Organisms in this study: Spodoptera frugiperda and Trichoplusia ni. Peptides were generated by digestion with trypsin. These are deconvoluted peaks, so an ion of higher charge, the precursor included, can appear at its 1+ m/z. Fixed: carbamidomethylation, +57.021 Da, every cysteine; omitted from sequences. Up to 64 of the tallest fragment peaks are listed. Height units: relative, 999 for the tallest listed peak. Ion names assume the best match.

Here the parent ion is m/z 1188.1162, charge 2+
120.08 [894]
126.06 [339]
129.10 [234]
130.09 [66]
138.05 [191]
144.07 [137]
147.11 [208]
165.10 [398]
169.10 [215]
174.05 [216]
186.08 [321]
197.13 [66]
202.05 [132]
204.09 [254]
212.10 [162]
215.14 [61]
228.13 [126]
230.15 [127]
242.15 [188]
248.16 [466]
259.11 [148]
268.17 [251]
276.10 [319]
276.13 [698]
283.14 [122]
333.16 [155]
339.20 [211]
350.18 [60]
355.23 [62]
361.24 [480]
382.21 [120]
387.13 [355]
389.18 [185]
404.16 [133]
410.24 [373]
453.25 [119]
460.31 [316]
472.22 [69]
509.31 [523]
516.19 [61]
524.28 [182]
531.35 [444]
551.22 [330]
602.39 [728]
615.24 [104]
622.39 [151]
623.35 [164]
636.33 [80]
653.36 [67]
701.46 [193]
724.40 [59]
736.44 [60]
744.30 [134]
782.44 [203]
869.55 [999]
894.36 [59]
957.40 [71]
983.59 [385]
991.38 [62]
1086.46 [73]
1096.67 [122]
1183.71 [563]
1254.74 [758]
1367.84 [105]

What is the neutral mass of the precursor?
Taking the proton mass 1.00728 off the m/z and then multiplying by 2 gives 2374.218 Da.

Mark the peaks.
- 147.11: y1
- 248.16: y2
- 361.24: y3
- 460.31: y4
- 531.35: y5
- 602.39: y6
- 701.46: y7
- 869.55: y9
- 983.59: y10
- 1096.67: y11
- 1183.71: y12
- 1254.74: y13
- 276.13: b2
- 333.16: b3
- 551.22: b4
- 894.36: b7
- 129.10: y1-H2O
- 130.09: y1-NH3
- 230.15: y2-H2O
- 259.11: b2-NH3
- 991.38: b8-NH3
- 169.10: internal-PA
- 197.13: internal-IT-H2O
- 212.10: internal-NP
- 215.14: internal-IT
- 228.13: internal-NL
- 242.15: internal-AVA
- 268.17: internal-PAV
- 276.10: internal-GW[+31.9898]
- 283.14: internal-NPA
- 339.20: internal-PAVA
- 355.23: internal-AAVI
- 382.21: internal-NPAV
- 389.18: internal-GW[+31.9898]L
- 404.16: internal-QGW[+31.9898]
- 410.24: internal-PAVAA
- 509.31: internal-PAVAAV
- 120.08: F immonium

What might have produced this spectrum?
FQGW[+31.9898]LDDNLASLNPAVAAVITK (prob. 90%)

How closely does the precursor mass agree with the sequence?
Calculation gives m/z 1188.1157, hence an error of +0.4 ppm.

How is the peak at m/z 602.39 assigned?
That's y6 at m/z 602.39, in other words the last 6 residues (AAVITK), charge 1+.

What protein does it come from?
N-alpha-acetyltransferase 15, NatA auxiliary subunit (LOC118271157, A0A9R0DSH6, Spodoptera frugiperda), residues 716 to 737 (not unique: other genes encoding it, 1).